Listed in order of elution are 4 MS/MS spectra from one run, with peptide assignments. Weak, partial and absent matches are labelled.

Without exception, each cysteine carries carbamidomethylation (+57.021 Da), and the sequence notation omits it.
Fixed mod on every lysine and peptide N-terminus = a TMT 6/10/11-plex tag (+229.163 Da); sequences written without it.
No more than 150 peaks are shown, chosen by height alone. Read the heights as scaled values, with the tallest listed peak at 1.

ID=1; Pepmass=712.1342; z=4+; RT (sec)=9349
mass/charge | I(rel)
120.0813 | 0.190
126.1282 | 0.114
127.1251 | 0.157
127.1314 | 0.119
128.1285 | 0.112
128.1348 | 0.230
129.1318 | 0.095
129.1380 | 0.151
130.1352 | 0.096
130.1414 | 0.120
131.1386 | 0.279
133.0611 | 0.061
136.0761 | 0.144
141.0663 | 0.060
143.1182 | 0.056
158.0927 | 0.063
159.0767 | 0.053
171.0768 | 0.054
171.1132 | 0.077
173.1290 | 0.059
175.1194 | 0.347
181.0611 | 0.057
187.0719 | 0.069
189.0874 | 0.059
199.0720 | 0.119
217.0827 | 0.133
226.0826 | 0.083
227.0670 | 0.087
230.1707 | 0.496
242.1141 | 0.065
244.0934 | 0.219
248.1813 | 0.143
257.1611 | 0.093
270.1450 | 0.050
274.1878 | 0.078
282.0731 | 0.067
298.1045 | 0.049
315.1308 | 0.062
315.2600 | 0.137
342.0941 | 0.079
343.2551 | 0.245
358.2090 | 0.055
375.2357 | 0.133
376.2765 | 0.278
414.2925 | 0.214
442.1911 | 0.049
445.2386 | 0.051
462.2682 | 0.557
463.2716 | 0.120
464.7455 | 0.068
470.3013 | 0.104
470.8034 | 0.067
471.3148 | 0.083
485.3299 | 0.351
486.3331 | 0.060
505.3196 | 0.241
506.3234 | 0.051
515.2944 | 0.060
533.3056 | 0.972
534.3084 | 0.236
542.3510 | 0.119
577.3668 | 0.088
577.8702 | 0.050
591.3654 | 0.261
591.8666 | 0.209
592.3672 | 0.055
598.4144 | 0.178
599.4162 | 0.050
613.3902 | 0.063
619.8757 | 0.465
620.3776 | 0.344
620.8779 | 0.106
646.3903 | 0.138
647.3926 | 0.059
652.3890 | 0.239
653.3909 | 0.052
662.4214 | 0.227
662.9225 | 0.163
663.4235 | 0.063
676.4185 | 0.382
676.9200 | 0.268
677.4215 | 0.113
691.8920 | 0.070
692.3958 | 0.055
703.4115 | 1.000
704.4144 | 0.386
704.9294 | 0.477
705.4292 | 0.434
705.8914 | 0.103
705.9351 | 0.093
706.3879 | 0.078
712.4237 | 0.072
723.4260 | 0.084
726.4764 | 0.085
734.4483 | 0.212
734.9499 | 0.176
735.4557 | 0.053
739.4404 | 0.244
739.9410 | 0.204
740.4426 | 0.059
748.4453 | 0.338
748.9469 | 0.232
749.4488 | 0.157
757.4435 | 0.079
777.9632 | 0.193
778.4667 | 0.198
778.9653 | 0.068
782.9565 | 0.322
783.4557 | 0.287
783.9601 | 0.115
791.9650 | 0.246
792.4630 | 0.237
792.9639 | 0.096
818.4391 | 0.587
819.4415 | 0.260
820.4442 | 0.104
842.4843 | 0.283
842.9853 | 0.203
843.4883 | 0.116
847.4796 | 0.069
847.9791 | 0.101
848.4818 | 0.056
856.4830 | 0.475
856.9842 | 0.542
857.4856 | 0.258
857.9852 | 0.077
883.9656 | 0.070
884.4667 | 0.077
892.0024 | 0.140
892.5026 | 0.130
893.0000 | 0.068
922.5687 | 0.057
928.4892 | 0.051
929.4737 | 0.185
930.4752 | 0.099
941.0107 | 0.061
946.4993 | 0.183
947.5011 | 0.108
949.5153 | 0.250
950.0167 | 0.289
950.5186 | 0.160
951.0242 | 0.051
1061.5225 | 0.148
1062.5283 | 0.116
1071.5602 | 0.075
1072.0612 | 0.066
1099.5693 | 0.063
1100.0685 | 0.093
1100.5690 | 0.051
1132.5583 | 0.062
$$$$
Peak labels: 175.1194 y1, 274.1878 y2, 375.2357 y3, 462.2682 y4, 533.3056 y5, 646.3903 y6, 703.4115 y7, 818.4391 y8, 946.4993 y9, 1061.5225 y10, 1132.5583 y11, 343.2551 b1, 414.2925 b2, 485.3299 b3, 598.4144 b4, 726.4764 b5, 470.3013 b7^2, 591.3654 b9^2, 619.8757 b10^2, 676.4185 b11^2, 704.9294 b12^2, 748.4453 b13^2, 791.9650 b14^2, 856.4830 b15^2, 892.0024 b16^2, 949.5153 b17^2, 1099.5693 b20^2, 158.0927 y1-NH3, 257.1611 y2-NH3, 358.2090 y3-NH3, 445.2386 y4-NH3, 515.2944 y5-H2O, 928.4892 y9-H2O, 929.4737 y9-NH3, 464.7455 y9-H2O^2, 922.5687 b7-NH3, 739.4404 b13-H2O^2, 782.9565 b14-H2O^2, 847.4796 b15-H2O^2, 941.0107 b17-NH3^2, 315.2600 a1, 141.0663 int AS-H2O, 143.1182 int GL-CO, 159.0767 int AS, 171.0768 int ST-H2O, 171.1132 int GL, 187.0719 int EG, 189.0874 int ST, 199.0720 int SE-H2O, 217.0827 int SE, 244.0934 int DQ, 315.1308 int ADQ, 230.1707 cleaved tag, 126.1282 tag reporter, 127.1251 tag reporter, 127.1314 tag reporter, 128.1285 tag reporter, 128.1348 tag reporter, 129.1318 tag reporter, 129.1380 tag reporter, 130.1352 tag reporter, 130.1414 tag reporter, 131.1386 tag reporter, 463.2716 y4+i, 470.8034 b7^2+i, 486.3331 b3+i, 534.3084 y5+i, 591.8666 b9^2+i, 592.3672 b9^2+2i, 599.4162 b4+i, 620.3776 b10^2+i, 620.8779 b10^2+2i, 647.3926 y6+i, 676.9200 b11^2+i, 677.4215 b11^2+2i, 704.4144 y7+i, 705.4292 b12^2+i, 705.9351 b12^2+2i, 739.9410 b13-H2O^2+i, 740.4426 b13-H2O^2+2i, 748.9469 b13^2+i, 749.4488 b13^2+2i, 783.4557 b14-H2O^2+i, 783.9601 b14-H2O^2+2i, 792.4630 b14^2+i, 792.9639 b14^2+2i, 819.4415 y8+i, 820.4442 y8+2i, 847.9791 b15-H2O^2+i, 848.4818 b15-H2O^2+2i, 856.9842 b15^2+i, 857.4856 b15^2+2i, 857.9852 b15^2+3i, 892.5026 b16^2+i, 893.0000 b16^2+2i, 930.4752 y9-NH3+i, 947.5011 y9+i, 950.0167 b17^2+i, 950.5186 b17^2+2i, 951.0242 b17^2+3i, 1062.5283 y10+i, 1100.0685 b20^2+i, 1100.5690 b20^2+2i
Leading candidate: LAALQGRLEGLGSSEADQDGLASTVR via the M+2 peak
Certainty: 0.99
Residues whose order the peaks leave open: G6-R7, L8-E9

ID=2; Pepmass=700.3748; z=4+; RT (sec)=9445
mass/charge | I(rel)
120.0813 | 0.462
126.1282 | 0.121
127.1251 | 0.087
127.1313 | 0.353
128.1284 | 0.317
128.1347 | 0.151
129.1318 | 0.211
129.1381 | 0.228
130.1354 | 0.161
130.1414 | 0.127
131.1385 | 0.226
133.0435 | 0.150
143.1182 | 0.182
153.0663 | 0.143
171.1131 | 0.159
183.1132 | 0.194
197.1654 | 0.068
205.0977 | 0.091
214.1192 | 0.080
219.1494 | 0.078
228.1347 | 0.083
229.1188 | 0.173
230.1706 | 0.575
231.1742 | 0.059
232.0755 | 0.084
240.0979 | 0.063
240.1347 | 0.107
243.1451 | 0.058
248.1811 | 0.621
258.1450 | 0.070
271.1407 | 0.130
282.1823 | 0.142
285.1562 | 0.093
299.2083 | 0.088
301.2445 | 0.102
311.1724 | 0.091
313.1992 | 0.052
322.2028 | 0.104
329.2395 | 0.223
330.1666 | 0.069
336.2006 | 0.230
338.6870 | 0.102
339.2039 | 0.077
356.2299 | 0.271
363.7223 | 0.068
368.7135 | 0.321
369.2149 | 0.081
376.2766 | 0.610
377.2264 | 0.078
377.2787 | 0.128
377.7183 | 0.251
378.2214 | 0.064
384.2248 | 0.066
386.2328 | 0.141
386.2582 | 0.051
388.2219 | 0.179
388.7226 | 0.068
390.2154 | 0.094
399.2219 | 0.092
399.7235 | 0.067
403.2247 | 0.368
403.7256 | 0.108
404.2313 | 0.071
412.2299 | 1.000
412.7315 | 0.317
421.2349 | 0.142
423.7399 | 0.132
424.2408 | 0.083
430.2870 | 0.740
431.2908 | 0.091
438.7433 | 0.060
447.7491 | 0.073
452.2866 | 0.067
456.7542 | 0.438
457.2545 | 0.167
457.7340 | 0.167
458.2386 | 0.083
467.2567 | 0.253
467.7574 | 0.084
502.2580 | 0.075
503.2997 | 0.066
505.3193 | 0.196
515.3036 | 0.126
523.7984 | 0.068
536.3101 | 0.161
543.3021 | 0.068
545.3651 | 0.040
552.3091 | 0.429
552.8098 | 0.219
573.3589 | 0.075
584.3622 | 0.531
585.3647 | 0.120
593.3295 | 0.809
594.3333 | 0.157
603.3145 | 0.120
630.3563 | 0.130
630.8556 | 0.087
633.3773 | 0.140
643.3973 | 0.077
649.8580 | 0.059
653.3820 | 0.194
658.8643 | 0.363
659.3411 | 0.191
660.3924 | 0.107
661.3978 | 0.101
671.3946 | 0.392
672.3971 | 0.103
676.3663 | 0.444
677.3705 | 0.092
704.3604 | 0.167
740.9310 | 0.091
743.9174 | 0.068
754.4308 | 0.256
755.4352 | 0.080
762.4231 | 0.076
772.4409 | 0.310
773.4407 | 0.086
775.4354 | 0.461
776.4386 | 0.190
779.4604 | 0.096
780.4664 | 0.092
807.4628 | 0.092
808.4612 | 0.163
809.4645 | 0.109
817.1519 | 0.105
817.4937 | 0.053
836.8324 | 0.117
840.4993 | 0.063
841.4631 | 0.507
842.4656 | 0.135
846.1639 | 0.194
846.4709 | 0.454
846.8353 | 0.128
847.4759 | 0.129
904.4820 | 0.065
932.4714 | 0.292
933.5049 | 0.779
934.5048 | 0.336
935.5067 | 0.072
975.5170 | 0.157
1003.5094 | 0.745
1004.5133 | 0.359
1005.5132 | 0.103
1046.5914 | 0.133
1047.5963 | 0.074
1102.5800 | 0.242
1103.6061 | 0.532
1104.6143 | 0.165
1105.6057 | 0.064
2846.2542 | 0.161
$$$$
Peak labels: 376.2766 y1, 536.3101 y2, 593.3295 y3, 329.2395 b1, 430.2870 b2, 584.3622 b4, 671.3946 b5, 772.4409 b6, 932.4714 b7, 1003.5094 b8, 1102.5800 b9, 653.3820 b5-H2O, 754.4308 b6-H2O, 301.2445 a1, 643.3973 a5, 904.4820 a7, 975.5170 a8, 214.1192 int GGV, 228.1347 int GLG, 240.1347 int GLS-H2O, 258.1450 int GLS, 271.1407 int GGVG, 285.1562 int GLGG, 120.0813 immonium F, 133.0435 immonium C(cam), 230.1706 cleaved tag, 126.1282 tag reporter, 127.1251 tag reporter, 127.1313 tag reporter, 128.1284 tag reporter, 128.1347 tag reporter, 129.1318 tag reporter, 129.1381 tag reporter, 130.1354 tag reporter, 130.1414 tag reporter, 131.1385 tag reporter, 231.1742 cleaved tag+i, 377.2787 y1+i, 431.2908 b2+i, 585.3647 b4+i, 594.3333 y3+i, 672.3971 b5+i, 755.4352 b6-H2O+i, 773.4407 b6+i, 1004.5133 b8+i, 1005.5132 b8+2i
Leading candidate: VTPGSTCAVFGLGGVGLSAIMGCK via the M+1 peak
Certainty: 0.90
Residues whose order the peaks leave open: P3-G4, F10-M21

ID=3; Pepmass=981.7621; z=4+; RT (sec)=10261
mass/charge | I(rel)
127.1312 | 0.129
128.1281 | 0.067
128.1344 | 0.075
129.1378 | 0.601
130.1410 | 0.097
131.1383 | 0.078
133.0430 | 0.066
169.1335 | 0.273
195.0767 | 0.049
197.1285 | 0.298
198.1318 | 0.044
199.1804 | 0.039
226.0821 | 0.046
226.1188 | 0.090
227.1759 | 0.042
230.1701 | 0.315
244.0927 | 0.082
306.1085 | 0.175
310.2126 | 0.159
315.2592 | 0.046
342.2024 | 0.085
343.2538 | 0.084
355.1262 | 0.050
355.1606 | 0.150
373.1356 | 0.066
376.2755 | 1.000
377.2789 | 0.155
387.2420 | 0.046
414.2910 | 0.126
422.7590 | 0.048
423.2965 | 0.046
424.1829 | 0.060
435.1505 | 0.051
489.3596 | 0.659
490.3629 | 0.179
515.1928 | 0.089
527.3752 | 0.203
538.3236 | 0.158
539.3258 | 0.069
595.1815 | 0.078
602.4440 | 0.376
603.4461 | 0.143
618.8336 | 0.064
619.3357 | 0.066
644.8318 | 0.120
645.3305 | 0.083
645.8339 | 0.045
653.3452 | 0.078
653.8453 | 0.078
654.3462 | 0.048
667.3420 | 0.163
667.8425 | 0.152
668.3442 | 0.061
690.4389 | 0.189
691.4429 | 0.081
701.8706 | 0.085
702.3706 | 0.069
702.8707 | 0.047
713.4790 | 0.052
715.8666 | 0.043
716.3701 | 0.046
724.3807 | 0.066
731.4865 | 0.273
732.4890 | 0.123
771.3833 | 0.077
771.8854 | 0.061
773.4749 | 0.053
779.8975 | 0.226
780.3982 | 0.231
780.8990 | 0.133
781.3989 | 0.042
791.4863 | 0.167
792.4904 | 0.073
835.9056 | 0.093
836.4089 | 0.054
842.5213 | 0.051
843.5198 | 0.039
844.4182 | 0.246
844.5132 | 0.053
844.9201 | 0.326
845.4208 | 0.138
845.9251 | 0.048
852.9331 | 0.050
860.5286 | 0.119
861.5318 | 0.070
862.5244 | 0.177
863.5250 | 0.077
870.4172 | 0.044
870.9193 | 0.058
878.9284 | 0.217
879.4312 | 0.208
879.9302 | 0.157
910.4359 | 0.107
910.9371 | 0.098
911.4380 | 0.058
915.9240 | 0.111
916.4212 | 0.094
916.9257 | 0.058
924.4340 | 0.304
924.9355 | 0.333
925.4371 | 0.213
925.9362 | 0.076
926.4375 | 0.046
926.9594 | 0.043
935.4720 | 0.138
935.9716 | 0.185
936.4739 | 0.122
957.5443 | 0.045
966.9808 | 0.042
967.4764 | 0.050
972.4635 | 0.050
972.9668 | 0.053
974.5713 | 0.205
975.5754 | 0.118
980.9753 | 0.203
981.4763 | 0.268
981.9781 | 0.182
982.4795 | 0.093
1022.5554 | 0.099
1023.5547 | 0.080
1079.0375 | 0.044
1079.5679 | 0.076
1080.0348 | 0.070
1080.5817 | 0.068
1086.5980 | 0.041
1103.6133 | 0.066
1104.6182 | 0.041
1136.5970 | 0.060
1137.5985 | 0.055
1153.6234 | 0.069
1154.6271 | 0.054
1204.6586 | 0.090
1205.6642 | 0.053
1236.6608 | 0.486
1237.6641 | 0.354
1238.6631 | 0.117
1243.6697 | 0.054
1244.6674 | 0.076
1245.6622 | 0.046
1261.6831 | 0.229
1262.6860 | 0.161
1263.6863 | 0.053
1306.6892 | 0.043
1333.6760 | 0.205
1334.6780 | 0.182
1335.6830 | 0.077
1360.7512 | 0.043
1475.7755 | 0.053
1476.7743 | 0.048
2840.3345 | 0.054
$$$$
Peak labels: 376.2755 y1, 489.3596 y2, 602.4440 y3, 731.4865 y4, 860.5286 y5, 974.5713 y6, 1103.6133 y7, 1204.6586 y8, 1261.6831 y9, 1360.7512 y10, 1475.7755 y11, 343.2538 b1, 414.2910 b2, 527.3752 b3, 690.4389 b4, 791.4863 b5, 862.5244 b6, 1022.5554 b7, 1079.5679 b8, 1136.5970 b9, 713.4790 y4-H2O, 842.5213 y5-H2O, 957.5443 y6-NH3, 1243.6697 y9-H2O, 1244.6674 y9-NH3, 773.4749 b5-H2O, 844.5132 b6-H2O, 1333.6760 b11-CH4SO, 315.2592 a1, 169.1335 int PV-CO, 197.1285 int PV, 199.1804 int IL-CO, 226.0821 int EN-H2O, 226.1188 int PQ, 227.1759 int IL, 244.0927 int EN, 310.2126 int LPV, 342.2024 int ILD, 355.1262 int ENE-H2O, 355.1606 int PQE, 373.1356 int ENE, 423.2965 int LPVI, 515.1928 int PQEC, 538.3236 int PVILD, 133.0430 immonium C(cam), 230.1701 cleaved tag, 127.1312 tag reporter, 128.1281 tag reporter, 128.1344 tag reporter, 129.1378 tag reporter, 130.1410 tag reporter, 131.1383 tag reporter, 198.1318 int PV+i, 377.2789 y1+i, 490.3629 y2+i, 539.3258 int PVILD+i, 603.4461 y3+i, 691.4429 b4+i, 732.4890 y4+i, 792.4904 b5+i, 843.5198 y5-H2O+i, 861.5318 y5+i, 863.5250 b6+i, 975.5754 y6+i, 1023.5547 b7+i, 1104.6182 y7+i, 1137.5985 b9+i, 1205.6642 y8+i, 1245.6622 y9-NH3+i, 1262.6860 y9+i, 1263.6863 y9+2i, 1334.6780 b11-CH4SO+i, 1335.6830 b11-CH4SO+2i, 1476.7743 y11+i
Leading candidate: LALYTACGGM(+15.99)NPQECLPVILDVGTENEELLK via the M+2 peak
Certainty: 0.75
Other contenders: LALYTACGGMNP(+15.99)QECLPVILDVGTENEELLK via the M+2 peak (0.15)
The peaks do not settle the modification site.

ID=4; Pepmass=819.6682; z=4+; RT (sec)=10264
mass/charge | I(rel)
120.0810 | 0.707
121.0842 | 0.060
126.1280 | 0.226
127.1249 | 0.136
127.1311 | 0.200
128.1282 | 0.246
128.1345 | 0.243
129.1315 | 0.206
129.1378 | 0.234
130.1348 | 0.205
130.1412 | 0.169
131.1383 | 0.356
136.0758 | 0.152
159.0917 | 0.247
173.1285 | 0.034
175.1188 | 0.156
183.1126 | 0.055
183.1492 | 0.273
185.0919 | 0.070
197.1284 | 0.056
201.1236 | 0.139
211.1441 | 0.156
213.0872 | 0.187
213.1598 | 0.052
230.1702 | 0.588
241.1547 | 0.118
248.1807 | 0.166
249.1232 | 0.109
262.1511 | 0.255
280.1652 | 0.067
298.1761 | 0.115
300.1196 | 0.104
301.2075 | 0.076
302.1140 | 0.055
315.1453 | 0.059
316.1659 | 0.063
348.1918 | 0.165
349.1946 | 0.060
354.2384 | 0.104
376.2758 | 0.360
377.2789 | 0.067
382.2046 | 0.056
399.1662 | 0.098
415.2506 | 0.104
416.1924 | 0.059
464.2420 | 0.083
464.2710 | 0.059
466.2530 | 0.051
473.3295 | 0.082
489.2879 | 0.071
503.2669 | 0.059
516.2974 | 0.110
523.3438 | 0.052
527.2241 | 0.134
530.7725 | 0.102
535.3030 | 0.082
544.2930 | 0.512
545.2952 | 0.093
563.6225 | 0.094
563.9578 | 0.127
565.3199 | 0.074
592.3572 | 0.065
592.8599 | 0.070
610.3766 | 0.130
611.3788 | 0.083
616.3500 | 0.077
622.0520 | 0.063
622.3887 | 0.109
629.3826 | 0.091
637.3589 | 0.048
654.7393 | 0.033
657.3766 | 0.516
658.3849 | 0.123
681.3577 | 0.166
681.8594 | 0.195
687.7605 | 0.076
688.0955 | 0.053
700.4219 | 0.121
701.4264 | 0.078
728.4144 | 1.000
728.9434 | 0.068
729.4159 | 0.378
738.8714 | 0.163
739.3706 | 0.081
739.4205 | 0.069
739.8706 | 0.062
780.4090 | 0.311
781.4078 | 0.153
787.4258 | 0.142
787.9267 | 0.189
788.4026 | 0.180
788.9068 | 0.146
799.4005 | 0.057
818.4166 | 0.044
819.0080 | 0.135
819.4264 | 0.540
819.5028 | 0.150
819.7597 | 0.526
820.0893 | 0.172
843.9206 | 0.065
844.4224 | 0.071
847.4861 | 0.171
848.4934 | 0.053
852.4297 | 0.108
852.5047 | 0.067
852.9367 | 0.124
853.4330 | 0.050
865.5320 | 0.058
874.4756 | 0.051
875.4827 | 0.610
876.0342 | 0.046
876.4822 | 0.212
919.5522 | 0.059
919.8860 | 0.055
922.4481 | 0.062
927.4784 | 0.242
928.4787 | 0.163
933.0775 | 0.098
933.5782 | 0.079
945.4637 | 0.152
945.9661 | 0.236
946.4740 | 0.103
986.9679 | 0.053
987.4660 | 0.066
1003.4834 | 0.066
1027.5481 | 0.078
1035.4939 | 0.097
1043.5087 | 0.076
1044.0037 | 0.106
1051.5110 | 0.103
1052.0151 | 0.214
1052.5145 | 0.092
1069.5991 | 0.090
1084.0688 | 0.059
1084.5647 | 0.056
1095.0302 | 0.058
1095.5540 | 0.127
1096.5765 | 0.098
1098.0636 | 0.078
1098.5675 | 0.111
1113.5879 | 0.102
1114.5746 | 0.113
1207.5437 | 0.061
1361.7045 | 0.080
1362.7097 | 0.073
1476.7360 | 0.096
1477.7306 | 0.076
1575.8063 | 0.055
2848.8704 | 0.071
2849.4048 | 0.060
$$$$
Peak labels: 376.2758 y1, 1069.5991 y6, 535.3030 y6^2, 1361.7045 y8, 681.3577 y8^2, 1476.7360 y9, 738.8714 y9^2, 1575.8063 y10, 788.4026 y10^2, 852.4297 y11^2, 1051.5110 y14^2, 1095.0302 y15^2, 415.2506 b2, 544.2930 b3, 657.3766 b4, 728.4144 b5, 875.4827 b6, 843.9206 y11-NH3^2, 516.2974 a3, 629.3826 a4, 700.4219 a5, 847.4861 a6, 280.1652 int PLS-H2O, 298.1761 int PLS, 300.1196 int SPD, 316.1659 int AFP, 399.1662 int PDW, 527.2241 int PDWQ, 120.0810 immonium F, 136.0758 immonium Y, 159.0917 immonium W, 230.1702 cleaved tag, 126.1280 tag reporter, 127.1249 tag reporter, 127.1311 tag reporter, 128.1282 tag reporter, 128.1345 tag reporter, 129.1315 tag reporter, 129.1378 tag reporter, 130.1348 tag reporter, 130.1412 tag reporter, 131.1383 tag reporter, 121.0842 immonium F+i, 377.2789 y1+i, 545.2952 b3+i, 658.3849 b4+i, 681.8594 y8^2+i, 701.4264 a5+i, 729.4159 b5+i, 739.3706 y9^2+i, 739.8706 y9^2+2i, 788.9068 y10^2+i, 844.4224 y11-NH3^2+i, 848.4934 a6+i, 852.9367 y11^2+i, 853.4330 y11^2+2i, 876.4822 b6+i, 1052.0151 y14^2+i, 1052.5145 y14^2+2i, 1362.7097 y8+i, 1477.7306 y9+i
Leading candidate: GQELAFPLSPDWQVDYESYTWRK via the M+2 peak
Certainty: 0.50
Other contenders: GQELAFPLSPDWQ(+0.98)VDYESYTWRK via the M+1 peak (0.45)
The 1 Da shift has two readings: isotope or deamidation.

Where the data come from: Organism: Homo sapiens. Recorded for this sample: material: lung tissue; clinical group: never-smoker lung adenocarcinoma without EGFR or ALK alteration; extract: tryptic peptides, high-pH reversed-phase fraction, global proteome; fraction: 24. Proteins were digested with trypsin. Instrument: Q Exactive, HCD.